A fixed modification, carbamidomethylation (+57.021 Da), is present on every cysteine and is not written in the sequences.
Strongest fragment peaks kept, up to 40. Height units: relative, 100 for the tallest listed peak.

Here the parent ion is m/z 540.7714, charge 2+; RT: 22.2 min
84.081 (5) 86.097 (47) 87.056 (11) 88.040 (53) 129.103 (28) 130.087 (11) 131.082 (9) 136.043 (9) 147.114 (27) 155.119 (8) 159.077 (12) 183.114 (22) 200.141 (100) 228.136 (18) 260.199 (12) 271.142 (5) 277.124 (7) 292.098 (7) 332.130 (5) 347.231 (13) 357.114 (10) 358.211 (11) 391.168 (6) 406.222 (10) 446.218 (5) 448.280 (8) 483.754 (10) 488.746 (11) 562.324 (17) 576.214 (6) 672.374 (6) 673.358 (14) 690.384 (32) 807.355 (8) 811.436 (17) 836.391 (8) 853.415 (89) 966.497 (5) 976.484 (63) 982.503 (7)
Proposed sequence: NLM(diox)QNTSIK
Match confidence: 90%
Mods: dioxidation on M3
Mass error: +0.1 ppm
Matched intensity: 64%
Bonds covered: 8 of 8
Protein's organism: Prevotella intermedia
Order not shown by the fragments: none
Identified fragments: 200.141 is a2, 853.415 is y7, 86.097 is immonium L/I, 690.384 is y6, 129.103 is y1-H2O, 147.114 is y1, 228.136 is b2, 562.324 is y5, 673.358 is y6-NH3, 347.231 is y3, 260.199 is y2, 130.087 is y1-NH3, 87.056 is a1, 483.754 is y8++, 448.280 is y4, 836.391 is y7-NH3, 277.124 is internal-LM(diox), 292.098 is internal-M(diox)Q, 672.374 is y6-H2O, 391.168 is b3, 966.497 is y8, 84.081 is immonium K-NH3

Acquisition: The specimen is from Prevotella intermedia ATCC 25611 = DSM 20706. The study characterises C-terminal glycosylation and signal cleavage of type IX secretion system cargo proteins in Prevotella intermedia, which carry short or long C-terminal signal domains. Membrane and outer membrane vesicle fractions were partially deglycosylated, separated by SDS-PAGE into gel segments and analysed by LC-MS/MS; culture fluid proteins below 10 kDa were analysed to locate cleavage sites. Recorded for this sample: strain: ATCC 25611; medium: brain-heart infusion and tryptic soy broth with hemin, vitamin K and cysteine; time: 24 h growth. Digestion: trypsin. Instrument for these spectra: Orbitrap Fusion Lumos.